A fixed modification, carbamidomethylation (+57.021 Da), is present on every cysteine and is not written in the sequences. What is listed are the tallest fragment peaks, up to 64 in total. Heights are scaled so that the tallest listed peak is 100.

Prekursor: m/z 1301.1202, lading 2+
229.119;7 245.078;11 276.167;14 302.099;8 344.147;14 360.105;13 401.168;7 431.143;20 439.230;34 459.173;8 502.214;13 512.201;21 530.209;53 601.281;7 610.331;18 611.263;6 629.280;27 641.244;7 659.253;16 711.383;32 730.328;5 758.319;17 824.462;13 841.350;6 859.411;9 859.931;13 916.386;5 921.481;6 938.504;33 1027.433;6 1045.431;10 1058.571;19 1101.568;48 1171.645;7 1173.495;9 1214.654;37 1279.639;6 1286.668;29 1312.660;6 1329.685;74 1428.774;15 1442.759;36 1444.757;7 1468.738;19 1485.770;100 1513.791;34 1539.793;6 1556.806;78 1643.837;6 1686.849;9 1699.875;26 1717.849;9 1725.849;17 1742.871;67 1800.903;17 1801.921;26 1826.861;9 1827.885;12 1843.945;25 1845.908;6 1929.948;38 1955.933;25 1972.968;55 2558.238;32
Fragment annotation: 276.167 [y2 +TR] | 439.230 [y3 +Y] | 610.331 [y4 +K[Carbamyl]] | 711.383 [y5 +T] | 824.462 [y6 +L] | 938.504 [y7 +N] | 1101.568 [y8 +Y] | 1214.654 [y9 +I] | 1329.685 [y10 +D] | 1485.770 [y12 +GV] | 1556.806 [y13 +A] | 1742.871 [y15 +GE] | 1972.968 [y17 +ET] | 401.168 [b4] | 530.209 [b5 +E] | 629.280 [b6 +V] | 758.319 [b7 +E] | 916.386 [b9 +TG] | 1045.431 [b10 +E] | 1173.495 [b12 +AG] | 921.481 [y7-NH3] | 1312.660 [y10-NH3] | 1468.738 [y12-NH3] | 1539.793 [y13-NH3] | 1725.849 [y15-NH3] | 1955.933 [y17-NH3] | 512.201 [b5-H2O] | 611.263 [b6-H2O] | 841.350 [b8-H2O] | 1027.433 [b10-H2O] | 502.214 [a5] | 601.281 [a6] | 730.328 [a7] | 229.119 [internal-EV] | 245.078 [internal-DE] | 302.099 [internal-ADD] | 344.147 [internal-DEV] | 360.105 [internal-DDE] | 431.143 [internal-ADDE] | 459.173 [internal-DDEV]
Shortlist:
* VADDEVETGEAGVDIYNLTK[Carbamyl]YTR [good, 90%]
Modifications: carbamylation on K20
Chemical formula: C111H173N29O43
Monoisotopic mass: 2600.2242 Da
Error: +0.6 ppm
Backbone bonds with an ion: 18 of 22
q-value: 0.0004

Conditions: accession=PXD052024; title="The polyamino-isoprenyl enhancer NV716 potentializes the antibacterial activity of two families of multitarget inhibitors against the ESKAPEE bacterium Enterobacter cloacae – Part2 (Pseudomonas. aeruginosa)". Organism(s): Pseudomonas aeruginosa BWHPSA046. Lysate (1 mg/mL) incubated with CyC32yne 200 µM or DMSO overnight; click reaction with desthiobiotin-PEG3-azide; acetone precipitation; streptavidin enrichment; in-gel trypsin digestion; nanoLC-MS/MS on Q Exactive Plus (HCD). The sample: strain: PAO1; material: total cell lysate; extract: streptavidin enrichment of desthiobiotin-clicked proteins. Digestion of the proteins employed trypsin. Spectrometer: Q Exactive Plus. Multiply charged fragments may be listed at their singly charged m/z, since the data were charge-deconvoluted.